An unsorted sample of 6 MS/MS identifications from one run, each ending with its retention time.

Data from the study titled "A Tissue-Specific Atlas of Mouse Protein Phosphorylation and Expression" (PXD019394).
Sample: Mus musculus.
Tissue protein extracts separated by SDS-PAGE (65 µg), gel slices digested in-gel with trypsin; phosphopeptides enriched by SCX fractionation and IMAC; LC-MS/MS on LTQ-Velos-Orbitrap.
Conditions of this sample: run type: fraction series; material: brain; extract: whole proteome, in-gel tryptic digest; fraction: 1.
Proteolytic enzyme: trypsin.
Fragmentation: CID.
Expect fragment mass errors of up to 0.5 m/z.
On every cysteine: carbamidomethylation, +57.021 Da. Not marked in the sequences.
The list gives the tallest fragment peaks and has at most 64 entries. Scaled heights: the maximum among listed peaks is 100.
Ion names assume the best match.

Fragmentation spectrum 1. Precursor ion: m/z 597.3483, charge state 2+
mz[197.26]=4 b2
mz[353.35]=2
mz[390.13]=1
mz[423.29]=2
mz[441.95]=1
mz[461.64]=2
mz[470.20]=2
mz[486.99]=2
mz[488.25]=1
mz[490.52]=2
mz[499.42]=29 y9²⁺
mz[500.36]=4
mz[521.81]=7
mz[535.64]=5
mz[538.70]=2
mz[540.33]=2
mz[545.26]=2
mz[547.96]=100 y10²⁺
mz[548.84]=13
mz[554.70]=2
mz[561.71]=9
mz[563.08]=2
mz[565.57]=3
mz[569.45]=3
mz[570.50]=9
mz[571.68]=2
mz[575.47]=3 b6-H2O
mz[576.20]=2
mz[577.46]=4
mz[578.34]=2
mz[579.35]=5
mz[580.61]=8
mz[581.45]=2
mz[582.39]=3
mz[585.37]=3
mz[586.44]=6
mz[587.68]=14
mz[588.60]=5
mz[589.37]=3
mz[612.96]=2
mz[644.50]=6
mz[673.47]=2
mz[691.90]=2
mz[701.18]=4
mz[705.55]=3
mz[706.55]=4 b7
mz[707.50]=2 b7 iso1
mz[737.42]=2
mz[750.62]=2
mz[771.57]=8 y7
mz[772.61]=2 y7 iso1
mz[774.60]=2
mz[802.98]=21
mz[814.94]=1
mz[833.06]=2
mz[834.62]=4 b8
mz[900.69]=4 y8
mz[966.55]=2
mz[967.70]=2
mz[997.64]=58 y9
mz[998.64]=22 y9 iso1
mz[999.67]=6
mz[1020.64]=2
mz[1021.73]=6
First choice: VPPEGLLQNVK
Conf.: very strong
Elution time: 51.0 minutes

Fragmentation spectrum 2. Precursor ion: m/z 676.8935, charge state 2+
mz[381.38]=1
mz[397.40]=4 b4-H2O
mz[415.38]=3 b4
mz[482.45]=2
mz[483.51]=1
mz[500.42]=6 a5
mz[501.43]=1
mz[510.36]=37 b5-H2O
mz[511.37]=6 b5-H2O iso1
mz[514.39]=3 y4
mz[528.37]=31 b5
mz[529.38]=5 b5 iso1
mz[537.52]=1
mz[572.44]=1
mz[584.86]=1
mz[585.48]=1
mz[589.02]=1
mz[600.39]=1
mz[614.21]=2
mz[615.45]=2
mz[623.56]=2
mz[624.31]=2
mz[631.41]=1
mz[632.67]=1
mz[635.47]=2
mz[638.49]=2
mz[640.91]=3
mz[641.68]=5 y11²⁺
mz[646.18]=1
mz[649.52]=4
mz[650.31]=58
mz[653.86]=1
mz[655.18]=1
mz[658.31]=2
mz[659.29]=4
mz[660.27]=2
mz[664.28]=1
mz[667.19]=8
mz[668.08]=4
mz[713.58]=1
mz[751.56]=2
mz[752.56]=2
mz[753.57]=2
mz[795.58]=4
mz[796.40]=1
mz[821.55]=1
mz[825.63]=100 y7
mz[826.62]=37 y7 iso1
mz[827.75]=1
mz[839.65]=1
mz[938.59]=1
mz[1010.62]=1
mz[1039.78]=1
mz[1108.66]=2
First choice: ALETIPITPIER
Conf.: very strong
Elution time: 58.5 minutes

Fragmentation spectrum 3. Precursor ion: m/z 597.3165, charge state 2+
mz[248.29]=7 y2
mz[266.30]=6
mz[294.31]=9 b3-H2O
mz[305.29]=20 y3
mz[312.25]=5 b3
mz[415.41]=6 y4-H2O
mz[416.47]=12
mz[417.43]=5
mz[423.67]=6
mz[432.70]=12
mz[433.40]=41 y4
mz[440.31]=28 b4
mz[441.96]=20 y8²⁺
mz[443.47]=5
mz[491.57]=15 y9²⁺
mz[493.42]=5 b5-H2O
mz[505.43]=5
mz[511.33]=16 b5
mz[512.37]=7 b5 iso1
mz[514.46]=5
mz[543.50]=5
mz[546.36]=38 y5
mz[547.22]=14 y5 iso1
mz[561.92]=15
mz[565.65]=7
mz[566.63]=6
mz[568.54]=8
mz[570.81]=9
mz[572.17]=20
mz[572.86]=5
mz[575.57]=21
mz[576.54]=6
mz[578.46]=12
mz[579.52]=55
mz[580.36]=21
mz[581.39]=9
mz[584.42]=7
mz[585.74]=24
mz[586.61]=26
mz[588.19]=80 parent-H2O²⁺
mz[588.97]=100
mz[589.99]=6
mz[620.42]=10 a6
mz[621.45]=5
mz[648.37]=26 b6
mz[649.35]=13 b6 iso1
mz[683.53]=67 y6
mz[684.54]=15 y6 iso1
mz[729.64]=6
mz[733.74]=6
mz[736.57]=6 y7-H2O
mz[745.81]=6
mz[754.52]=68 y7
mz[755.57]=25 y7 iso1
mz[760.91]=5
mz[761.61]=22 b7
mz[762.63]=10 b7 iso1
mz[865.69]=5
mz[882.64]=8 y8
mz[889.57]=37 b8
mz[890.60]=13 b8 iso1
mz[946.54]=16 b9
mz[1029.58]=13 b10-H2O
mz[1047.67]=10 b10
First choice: [-17.0265]-QTVQAHLQGTK
Conf.: very strong
Elution time: 30.8 minutes

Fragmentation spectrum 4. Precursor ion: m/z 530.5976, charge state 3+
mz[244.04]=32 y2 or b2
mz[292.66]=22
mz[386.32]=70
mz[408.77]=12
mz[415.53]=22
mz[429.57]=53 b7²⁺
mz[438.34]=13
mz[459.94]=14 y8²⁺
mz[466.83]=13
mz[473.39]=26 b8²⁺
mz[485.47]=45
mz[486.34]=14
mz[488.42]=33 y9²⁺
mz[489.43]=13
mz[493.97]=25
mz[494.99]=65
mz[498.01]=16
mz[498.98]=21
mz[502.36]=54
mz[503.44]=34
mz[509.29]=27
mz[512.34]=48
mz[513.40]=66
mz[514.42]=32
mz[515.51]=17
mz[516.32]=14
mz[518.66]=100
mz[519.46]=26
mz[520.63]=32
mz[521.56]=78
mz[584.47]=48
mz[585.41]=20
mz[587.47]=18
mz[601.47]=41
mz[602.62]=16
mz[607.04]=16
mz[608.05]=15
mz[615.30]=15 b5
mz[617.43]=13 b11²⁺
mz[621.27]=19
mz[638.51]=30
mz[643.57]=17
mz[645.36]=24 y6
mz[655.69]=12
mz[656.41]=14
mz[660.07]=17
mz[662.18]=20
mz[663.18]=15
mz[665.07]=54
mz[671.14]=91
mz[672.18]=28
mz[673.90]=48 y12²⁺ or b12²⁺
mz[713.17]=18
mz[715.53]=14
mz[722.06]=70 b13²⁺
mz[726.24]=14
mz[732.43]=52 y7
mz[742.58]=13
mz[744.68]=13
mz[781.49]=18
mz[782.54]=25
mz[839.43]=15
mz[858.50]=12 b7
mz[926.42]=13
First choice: KDEIEGWSNSSLPK
Conf.: very strong
Elution time: 46.9 minutes

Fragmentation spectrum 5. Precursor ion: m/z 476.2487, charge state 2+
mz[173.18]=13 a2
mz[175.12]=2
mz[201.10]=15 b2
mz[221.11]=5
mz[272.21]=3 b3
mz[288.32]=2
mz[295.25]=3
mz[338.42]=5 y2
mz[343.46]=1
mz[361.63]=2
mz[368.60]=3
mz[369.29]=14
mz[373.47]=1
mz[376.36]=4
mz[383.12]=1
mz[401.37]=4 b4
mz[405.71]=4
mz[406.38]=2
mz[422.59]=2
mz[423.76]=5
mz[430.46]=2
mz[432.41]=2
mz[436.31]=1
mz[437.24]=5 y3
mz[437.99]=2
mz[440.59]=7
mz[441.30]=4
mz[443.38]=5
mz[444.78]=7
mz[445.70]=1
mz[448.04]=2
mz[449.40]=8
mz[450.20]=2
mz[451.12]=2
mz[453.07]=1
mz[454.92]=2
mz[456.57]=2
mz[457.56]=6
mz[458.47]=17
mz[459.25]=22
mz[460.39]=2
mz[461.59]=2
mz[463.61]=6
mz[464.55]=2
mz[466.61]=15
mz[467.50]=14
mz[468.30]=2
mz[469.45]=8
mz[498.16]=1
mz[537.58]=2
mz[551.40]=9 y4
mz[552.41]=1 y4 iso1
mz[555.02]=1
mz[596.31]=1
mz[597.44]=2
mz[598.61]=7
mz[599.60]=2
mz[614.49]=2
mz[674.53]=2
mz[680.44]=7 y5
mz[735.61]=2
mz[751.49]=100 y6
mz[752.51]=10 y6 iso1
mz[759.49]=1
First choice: TVAENVYR
Conf.: very strong
Elution time: 27.4 minutes

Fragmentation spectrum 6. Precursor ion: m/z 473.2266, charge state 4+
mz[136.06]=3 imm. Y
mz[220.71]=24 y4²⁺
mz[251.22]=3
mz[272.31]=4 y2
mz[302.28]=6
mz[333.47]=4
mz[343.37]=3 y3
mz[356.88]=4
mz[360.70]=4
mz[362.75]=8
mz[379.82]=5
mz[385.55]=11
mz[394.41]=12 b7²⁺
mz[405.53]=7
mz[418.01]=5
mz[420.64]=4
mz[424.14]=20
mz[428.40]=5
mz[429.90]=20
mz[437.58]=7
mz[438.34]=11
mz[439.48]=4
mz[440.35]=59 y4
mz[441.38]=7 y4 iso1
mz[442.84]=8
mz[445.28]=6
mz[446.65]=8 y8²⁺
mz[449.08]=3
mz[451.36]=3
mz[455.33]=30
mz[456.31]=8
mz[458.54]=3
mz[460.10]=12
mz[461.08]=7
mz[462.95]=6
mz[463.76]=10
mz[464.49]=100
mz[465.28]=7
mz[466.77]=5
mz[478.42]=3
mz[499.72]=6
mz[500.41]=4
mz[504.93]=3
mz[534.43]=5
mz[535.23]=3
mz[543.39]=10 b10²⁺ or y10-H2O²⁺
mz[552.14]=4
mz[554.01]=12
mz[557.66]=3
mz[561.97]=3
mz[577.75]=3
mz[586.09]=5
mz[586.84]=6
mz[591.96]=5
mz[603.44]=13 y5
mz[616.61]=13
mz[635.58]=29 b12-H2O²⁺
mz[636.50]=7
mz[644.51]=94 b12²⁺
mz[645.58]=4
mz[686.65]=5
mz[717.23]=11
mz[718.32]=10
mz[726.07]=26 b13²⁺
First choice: HHIIGDNPNSSDYPAPR
Conf.: very strong
Elution time: 32.9 minutes